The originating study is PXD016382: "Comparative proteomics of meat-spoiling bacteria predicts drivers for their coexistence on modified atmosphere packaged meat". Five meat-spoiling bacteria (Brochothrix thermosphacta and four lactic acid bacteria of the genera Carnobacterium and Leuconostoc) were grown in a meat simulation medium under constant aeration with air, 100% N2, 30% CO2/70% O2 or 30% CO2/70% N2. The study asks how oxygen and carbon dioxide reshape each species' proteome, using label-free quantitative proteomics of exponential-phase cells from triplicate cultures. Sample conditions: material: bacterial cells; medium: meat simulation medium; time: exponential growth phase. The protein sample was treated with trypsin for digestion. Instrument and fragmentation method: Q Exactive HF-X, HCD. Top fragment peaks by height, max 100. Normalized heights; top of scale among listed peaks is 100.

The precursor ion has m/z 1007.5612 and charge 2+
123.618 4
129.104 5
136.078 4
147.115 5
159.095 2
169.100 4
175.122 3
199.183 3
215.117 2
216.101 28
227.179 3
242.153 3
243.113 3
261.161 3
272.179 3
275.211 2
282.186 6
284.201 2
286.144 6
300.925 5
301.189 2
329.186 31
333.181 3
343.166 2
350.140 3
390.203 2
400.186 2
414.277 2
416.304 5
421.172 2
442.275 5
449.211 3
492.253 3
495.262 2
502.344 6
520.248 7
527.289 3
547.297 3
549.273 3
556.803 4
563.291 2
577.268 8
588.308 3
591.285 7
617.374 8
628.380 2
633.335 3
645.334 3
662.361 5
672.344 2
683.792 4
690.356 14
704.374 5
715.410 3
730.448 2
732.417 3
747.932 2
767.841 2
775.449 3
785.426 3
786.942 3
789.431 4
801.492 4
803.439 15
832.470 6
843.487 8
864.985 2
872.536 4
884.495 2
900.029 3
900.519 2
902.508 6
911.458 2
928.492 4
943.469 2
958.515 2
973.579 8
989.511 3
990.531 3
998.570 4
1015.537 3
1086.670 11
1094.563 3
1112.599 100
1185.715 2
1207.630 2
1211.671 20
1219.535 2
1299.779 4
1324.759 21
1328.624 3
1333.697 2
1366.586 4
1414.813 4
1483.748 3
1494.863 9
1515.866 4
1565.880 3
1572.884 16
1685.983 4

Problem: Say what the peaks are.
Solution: y1+ +R (175.122); y3+ +KL (416.304); y5+ +PD (628.380); y6+ +S (715.410); y8+ +GW (958.515); y9+ +G (1015.537); y10+ +P (1112.599); y10++ (556.803); y11+ +V (1211.671); y12+ +L (1324.759); y14+ +GI (1494.863); y14++ (747.932); y15+ +A (1565.880); y16++ +Y (864.985); b3+ +VAD (286.144); b4+ +Y (449.211); b5+ +A (520.248); b6+ +G (577.268); b7+ +I (690.356); b8+ +L (803.439); b9+ +V (902.508); b7-H2O+ (672.344); b8-H2O+ (785.426); b9-H2O+ (884.495); a5+ (492.253); a6+ (549.273); a7+ (662.361); a8+ (775.449); int IL-CO (199.183); int IL (227.179); int AGI (242.153); int GIL (284.201); int ADY (350.140); imm. Y (136.078); imm. W (159.095)

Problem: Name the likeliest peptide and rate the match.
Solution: VADYAGILVPGGWSPDKLR - fairly confident

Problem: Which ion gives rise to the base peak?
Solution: m/z 1112.599: y10+, the last 10 residues (PGGWSPDKLR), charge 1+.

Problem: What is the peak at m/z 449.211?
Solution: The signal at m/z 449.211 is annotated b4+: the first 4 residues (VADY), charge 1+.

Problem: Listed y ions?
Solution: y1, y3, y5, y6, y8, y9, y10, y11, y12, y14, y15 and y16.